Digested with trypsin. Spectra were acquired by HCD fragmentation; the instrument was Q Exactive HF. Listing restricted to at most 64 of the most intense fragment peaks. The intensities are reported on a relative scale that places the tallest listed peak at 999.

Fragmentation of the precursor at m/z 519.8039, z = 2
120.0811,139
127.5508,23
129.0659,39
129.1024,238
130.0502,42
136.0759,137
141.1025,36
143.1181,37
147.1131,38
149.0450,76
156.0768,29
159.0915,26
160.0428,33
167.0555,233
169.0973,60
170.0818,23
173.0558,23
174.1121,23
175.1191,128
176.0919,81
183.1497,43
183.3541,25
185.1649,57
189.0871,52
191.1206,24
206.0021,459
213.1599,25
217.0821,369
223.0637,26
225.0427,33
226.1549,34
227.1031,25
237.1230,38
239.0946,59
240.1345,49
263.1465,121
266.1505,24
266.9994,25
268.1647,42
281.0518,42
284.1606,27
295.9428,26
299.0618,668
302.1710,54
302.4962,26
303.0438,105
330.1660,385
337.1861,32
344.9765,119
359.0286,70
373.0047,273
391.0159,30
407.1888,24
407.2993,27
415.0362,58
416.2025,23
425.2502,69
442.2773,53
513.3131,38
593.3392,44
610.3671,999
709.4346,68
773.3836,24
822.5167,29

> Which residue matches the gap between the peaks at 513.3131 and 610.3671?
Here the gap is 97.0540, a match for proline (P) with its residue mass of 97.0528.

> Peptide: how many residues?
10 residues in total.

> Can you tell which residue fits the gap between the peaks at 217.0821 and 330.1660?
Gap 113.0839: leucine or isoleucine (L/I), residue mass 113.0841.

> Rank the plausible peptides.
TDLVPAPAVR
How sure: 99%
Close rivals: none

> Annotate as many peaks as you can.
175.1191 is y1, 189.0871 is a2, 217.0821 is b2, 240.1345 is APA internal, 266.1505 is PAP internal, 268.1647 is VPA internal, 302.1710 is a3, 330.1660 is b3, 337.1861 is PAPA internal, 425.2502 is y4-17, 442.2773 is y4, 513.3131 is y5, 593.3392 is y6-17, 610.3671 is y6, 709.4346 is y7, 822.5167 is y8

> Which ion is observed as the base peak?
The ion at m/z 610.3671 is y6, corresponding to the last 6 residues (PAPAVR), charge 1+.

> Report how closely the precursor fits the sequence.
+6.1 ppm, based on a calculated m/z of 519.8007.